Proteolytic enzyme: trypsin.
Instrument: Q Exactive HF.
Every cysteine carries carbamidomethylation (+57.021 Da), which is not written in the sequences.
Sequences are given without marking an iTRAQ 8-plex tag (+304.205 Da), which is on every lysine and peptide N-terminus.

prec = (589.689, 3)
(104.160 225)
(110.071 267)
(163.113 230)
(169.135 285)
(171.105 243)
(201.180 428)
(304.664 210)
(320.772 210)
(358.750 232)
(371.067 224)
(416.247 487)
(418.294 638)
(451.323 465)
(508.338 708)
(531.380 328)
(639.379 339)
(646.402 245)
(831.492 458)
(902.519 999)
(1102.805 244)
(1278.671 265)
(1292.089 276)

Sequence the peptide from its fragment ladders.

The neutral mass of the precursor (m/z 589.689, 3+) is 1766.045 Da.

Take water plus a proton (19.018) as the start and read the y series from the C-terminus:
y1 451.323: +432.305 = K(+304.21)
y2 508.338: +57.015 = G
y3 639.379: +131.041 = M
MH+ exceeds the last y ion by 1127.67, corresponding to a gap (residues unknown)

b ladder from the N-terminus, baseline proton = 1.007:
b1 418.294: +417.287 = L/I with the terminal +304.21
b2 531.380: +113.086 = L/I
b3 646.402: +115.022 = D
b5 831.492: +185.090 = a gap consistent with A + N, or G + Q
b6 902.519: +71.027 = A

Between the cleavages of b 902.519 and y 639.379, by the precursor mass: 226.16 = a mass that would fit L/I + L/I

Partial sequence: LLD<gap 185.090>A<gap 226.16>MGK. Mass does not tell L from I, so L stands for either.

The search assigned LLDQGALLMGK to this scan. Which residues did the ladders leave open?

QG accounts for the 185.090 gap (calc. 185.080).
LL accounts for the 226.16 gap (calc. 226.168).
Its calculated mass is 1766.059 Da, and the precursor gives 1766.045.

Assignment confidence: 99%
Fragment matches:
m/z 418.294: b1
m/z 451.323: y1
m/z 508.338: y2
m/z 531.380: b2
m/z 639.379: y3
m/z 646.402: b3
m/z 831.492: b5
m/z 902.519: b6